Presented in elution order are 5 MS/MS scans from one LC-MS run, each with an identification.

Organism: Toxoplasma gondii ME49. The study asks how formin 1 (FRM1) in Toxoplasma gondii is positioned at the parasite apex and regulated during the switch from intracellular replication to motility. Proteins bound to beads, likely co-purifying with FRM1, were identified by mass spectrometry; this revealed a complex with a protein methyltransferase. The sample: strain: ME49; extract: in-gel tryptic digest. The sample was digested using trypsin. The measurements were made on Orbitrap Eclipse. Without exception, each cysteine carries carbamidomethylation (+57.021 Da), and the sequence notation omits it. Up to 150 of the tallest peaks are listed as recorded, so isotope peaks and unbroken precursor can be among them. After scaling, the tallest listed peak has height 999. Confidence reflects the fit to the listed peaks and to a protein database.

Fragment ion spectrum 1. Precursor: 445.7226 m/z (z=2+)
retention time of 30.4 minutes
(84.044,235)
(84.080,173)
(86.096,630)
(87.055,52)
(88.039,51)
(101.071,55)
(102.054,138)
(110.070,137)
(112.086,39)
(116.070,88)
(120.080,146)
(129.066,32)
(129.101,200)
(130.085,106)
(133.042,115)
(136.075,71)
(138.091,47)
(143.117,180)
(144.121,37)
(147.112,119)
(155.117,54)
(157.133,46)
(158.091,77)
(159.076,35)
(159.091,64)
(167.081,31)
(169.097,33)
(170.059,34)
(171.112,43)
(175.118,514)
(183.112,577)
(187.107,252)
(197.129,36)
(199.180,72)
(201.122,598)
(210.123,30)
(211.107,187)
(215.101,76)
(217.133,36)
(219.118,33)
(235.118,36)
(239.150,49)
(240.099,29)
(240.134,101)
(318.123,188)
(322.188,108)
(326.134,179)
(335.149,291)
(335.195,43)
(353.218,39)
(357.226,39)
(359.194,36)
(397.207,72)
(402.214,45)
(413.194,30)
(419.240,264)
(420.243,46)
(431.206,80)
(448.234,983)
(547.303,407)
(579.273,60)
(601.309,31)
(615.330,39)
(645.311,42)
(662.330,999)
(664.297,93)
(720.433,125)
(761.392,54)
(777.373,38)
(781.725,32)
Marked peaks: y1+ 175.118, y2+ 335.149, y3+ 448.234, y4+ 547.303, y5+ 662.330, y6+ 761.392, y1-NH3+ 158.091, y2-NH3+ 318.123, y3-NH3+ 431.206, y5-NH3+ 645.311, b2-H2O+ 211.107, b3-H2O+ 326.134, a1+ 102.054, a2+ 201.122, internal VD-CO 187.107, internal VD 215.101, E-H2O immonium 84.044, L/I immonium 86.096, D immonium 88.039, R-NH3 immonium 112.086, C(cam) immonium 133.042
Interpretation: EVDVLCR
P(correct): 0.99
PTMs: only the fixed ones
Share of listed intensity explained: 61%
Backbone bonds with an ion: 6 of 6
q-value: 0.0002

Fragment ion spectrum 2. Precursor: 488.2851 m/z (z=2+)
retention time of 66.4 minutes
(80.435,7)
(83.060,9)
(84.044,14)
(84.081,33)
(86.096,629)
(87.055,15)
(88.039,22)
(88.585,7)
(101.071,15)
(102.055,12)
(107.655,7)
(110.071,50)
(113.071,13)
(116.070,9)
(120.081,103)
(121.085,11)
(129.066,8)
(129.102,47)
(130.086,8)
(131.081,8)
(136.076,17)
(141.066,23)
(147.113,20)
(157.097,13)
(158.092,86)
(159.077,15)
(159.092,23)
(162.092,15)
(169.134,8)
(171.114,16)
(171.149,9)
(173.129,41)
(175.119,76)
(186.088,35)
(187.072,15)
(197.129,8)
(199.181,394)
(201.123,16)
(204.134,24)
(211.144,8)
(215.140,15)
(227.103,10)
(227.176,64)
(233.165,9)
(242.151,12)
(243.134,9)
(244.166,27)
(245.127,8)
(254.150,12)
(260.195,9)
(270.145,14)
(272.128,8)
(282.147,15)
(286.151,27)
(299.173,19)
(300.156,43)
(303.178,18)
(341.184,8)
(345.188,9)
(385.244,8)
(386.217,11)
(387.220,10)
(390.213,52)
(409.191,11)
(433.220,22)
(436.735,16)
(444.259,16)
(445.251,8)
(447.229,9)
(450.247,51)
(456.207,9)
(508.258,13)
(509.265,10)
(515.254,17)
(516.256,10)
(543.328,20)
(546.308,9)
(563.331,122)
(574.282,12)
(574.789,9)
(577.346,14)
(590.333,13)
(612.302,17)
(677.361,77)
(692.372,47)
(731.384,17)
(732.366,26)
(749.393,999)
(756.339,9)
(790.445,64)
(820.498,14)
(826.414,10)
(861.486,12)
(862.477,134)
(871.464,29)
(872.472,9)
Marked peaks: y1+ 175.119, y2+ 303.178, y3+ 450.247, y4+ 563.331, y5+ 692.372, y6+ 749.393, y7+ 862.477, b2+ 227.176, y1-NH3+ 158.092, y2-NH3+ 286.151, y3-NH3+ 433.220, y4-NH3+ 546.308, y6-H2O+ 731.384, y6-NH3+ 732.366, a2+ 199.181, internal GE-CO 159.077, internal IG 171.114, internal GE 187.072, internal EL-CO 215.140, internal EL 243.134, internal IGE-H2O 282.147, internal IGE 300.156, E-H2O immonium 84.044, L/I immonium 86.096, Q immonium 101.071, E immonium 102.055, F immonium 120.081, F immonium M+1 121.085
Interpretation: LIGELFQR
P(correct): 0.99
PTMs: none
Share of listed intensity explained: 72%
Backbone bonds with an ion: 7 of 7
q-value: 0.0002

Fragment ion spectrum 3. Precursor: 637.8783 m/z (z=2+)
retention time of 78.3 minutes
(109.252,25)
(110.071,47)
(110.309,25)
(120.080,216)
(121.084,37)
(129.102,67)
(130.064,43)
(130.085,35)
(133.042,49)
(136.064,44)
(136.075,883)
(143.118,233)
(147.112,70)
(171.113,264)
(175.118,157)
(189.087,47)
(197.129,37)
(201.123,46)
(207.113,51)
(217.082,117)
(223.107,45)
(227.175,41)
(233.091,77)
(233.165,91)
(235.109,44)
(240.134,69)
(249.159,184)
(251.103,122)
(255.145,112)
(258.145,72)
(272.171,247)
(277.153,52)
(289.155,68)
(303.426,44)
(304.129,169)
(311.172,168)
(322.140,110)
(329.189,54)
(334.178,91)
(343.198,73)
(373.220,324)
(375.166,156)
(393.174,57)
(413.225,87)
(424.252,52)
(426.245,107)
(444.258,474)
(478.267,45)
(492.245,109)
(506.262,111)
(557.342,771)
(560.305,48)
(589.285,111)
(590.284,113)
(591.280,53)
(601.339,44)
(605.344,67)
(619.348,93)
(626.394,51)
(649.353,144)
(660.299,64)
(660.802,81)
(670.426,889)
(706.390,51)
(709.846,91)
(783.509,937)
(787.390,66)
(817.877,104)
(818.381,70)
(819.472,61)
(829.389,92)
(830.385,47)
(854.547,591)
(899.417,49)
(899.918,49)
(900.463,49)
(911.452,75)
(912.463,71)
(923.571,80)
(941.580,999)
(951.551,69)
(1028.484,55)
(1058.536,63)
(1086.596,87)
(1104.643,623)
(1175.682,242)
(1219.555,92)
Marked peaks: y1+ 175.118, y2+ 272.171, y3+ 373.220, y4+ 444.258, y5+ 557.342, y6+ 670.426, y7+ 783.509, y8+ 854.547, y9+ 941.580, y10+ 1104.643, y11+ 1175.682, b2+ 171.113, b3+ 334.178, b5+ 492.245, y2-NH3+ 255.145, y4-H2O+ 426.245, y9-H2O+ 923.571, a2+ 143.118, internal AY-CO 207.113, internal YS-CO 223.107, internal LL 227.175, internal YS-H2O 233.091, internal AY 235.109, internal YS 251.103, internal AYS-H2O 304.129, internal AYS 322.140, Y immonium 136.075
Interpretation: VAYSALLLATPR
P(correct): 0.99
PTMs: none
Share of listed intensity explained: 67%
Backbone bonds with an ion: 11 of 11
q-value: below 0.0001

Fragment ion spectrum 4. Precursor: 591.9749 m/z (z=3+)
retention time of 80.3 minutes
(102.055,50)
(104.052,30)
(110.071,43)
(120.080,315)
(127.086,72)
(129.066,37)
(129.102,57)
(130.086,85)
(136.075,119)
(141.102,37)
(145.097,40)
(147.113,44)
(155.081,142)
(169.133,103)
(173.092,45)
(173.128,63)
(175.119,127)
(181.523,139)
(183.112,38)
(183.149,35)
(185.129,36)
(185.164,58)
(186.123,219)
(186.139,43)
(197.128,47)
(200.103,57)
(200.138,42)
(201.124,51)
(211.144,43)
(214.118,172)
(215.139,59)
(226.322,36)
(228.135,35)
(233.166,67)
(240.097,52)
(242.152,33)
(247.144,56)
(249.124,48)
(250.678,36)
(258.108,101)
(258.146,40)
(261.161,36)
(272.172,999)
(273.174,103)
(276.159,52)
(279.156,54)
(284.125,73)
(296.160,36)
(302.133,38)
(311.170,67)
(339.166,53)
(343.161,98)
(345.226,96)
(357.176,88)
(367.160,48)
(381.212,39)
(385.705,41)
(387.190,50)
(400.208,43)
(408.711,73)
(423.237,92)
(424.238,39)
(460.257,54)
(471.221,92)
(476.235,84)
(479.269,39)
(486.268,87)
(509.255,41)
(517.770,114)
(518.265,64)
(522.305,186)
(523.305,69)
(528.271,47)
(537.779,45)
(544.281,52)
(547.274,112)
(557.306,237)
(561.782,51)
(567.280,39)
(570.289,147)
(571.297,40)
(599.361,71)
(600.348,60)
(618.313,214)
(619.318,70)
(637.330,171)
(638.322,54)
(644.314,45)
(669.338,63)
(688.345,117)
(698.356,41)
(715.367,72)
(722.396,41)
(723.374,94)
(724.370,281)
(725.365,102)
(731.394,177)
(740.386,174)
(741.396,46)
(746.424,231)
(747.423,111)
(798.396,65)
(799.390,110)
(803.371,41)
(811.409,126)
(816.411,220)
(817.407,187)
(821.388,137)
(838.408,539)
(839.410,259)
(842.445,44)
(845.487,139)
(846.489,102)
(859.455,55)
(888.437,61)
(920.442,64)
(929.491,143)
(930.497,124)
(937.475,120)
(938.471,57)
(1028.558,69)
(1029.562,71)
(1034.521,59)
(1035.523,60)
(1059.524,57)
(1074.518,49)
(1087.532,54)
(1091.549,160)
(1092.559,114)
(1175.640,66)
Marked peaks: y1+ 175.119, y3+ 423.237, y4+ 522.305, y5+ 637.330, y6+ 724.370, y7+ 838.408, y8+ 937.475, y9+ 1034.521, y9++ 517.770, y10+ 1091.549, b2+ 214.118, b3+ 343.161, b4+ 471.221, b5+ 570.289, b7+ 740.386, y7-NH3+ 821.388, y8-NH3+ 920.442, y9-NH3++ 509.255, y10-NH3+ 1074.518, b7-H2O+ 722.396, b7-NH3+ 723.374, a2+ 186.123, internal SDV-H2O 284.125, internal SDV 302.133, internal PVN 311.170, internal VEQ-H2O 339.166, internal VEQ 357.176, E immonium 102.055, F immonium 120.080, y3+ M+1 424.238, y4+ M+1 523.305, b5+ M+1 571.297, b7+ M+1 741.396, y7+ M+1 839.410, y8+ M+1 938.471, y9+ M+1 1035.523, y10+ M+1 1092.559
Interpretation: NVEQVLGPVNSDVFTR
P(correct): 0.99
PTMs: none
Share of listed intensity explained: 37%
Backbone bonds with an ion: 13 of 15
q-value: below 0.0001

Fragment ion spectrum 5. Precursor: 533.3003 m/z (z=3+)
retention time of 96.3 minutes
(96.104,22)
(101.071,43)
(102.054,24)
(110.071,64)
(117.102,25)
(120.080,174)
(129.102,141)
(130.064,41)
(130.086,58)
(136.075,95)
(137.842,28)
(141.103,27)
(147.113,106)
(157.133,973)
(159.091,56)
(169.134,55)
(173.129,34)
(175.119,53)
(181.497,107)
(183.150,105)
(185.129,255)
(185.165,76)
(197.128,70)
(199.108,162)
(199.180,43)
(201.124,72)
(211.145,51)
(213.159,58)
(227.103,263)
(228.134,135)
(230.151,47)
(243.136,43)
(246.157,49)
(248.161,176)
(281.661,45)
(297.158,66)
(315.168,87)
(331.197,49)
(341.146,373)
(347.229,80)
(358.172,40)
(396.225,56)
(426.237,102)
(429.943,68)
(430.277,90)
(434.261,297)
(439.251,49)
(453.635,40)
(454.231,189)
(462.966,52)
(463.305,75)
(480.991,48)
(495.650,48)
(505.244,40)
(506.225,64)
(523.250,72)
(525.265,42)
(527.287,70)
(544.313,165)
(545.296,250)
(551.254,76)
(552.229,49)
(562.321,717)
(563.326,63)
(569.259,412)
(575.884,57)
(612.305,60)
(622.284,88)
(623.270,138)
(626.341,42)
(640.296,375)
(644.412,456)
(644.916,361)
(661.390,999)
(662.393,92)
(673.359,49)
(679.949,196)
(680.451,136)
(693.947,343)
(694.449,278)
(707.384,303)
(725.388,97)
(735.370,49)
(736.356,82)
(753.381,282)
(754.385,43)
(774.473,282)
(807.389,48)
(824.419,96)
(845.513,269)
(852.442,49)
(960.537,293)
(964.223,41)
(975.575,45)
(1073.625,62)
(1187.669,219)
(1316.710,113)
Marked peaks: y1+ 147.113, y2+ 248.161, y3+ 347.229, y4+ 434.261, y5+ 562.321, y5++ 281.661, y6+ 661.390, y6++ 331.197, y7+ 774.473, y8+ 845.513, y9+ 960.537, y10+ 1073.625, y11+ 1187.669, y12+ 1316.710, y13++ 707.384, b2+ 185.129, b5+ 525.265, b7+ 753.381, b8+ 824.419, y1-H2O+ 129.102, y1-NH3+ 130.086, y2-H2O+ 230.151, y5-H2O+ 544.313, y5-NH3+ 545.296, b7-H2O+ 735.370, b7-NH3+ 736.356, b8-NH3+ 807.389, a2+ 157.133, a7+ 725.388, internal VT-CO 173.129, internal IP-CO 183.150, internal LV-CO 185.165, internal PE-CO 199.108, internal VT 201.124, internal IP 211.145, internal LV 213.159, internal PE 227.103, internal NL 228.134, internal VQS-H2O 297.158, internal VQS 315.168, internal PEN 341.146, internal IPEN 454.231, internal PENLD 569.259, internal PENLDA 640.296, Q immonium 101.071, E immonium 102.054, y5+ M+1 563.326, y6+ M+1 662.393, b7+ M+1 754.385
Interpretation: AIPENLDALVQSVTK
P(correct): 0.99
PTMs: none
Share of listed intensity explained: 68%
Backbone bonds with an ion: 13 of 14
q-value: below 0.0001